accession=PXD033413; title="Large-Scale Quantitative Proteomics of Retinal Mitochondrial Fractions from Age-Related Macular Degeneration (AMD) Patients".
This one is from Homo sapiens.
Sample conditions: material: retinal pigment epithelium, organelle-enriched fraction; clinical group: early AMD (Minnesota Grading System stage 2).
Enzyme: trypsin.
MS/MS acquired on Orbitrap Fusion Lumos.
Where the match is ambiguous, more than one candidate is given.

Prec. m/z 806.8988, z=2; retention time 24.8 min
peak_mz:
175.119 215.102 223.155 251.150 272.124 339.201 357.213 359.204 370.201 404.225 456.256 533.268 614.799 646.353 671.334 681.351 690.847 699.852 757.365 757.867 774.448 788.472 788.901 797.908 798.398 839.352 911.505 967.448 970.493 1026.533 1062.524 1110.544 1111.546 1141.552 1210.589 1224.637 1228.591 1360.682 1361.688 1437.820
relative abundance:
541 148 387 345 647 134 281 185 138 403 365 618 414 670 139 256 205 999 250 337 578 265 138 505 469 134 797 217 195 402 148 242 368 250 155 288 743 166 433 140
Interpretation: VDGLSDDHKIETQR
Probability correct: 0.99
PTMs: none; Chemical formula: C66H109N21O26; Calculated mass: 1611.7853 Da; Precursor mass error: -1.4 ppm; Backbone bonds with an ion: 12 of 13; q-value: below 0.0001; Observed mass: 1611.783 Da; Order taken from the database: T12-Q13
Fragment matches:
| m/z | ion |
|---|---|
| 699.852 | y12++ |
| 911.505 | y7 |
| 1228.591 | y10 |
| 646.353 | y5 |
| 272.124 | b3 |
| 533.268 | y4 |
| 774.448 | y6 |
| 175.119 | y1 |
| 614.799 | y10++ |
| 404.225 | y3 |
| 1026.533 | y8 |
| 456.256 | y7++ |
| 757.867 | y13++ 13C |
| 1141.552 | y9 |
| 757.365 | y13++ |
| 967.448 | b9 |
| 690.847 | y12-H2O++ |
| 1210.589 | y10-H2O |
| 1062.524 | b10-H2O |
| 215.102 | b2 |
| 839.352 | b8 |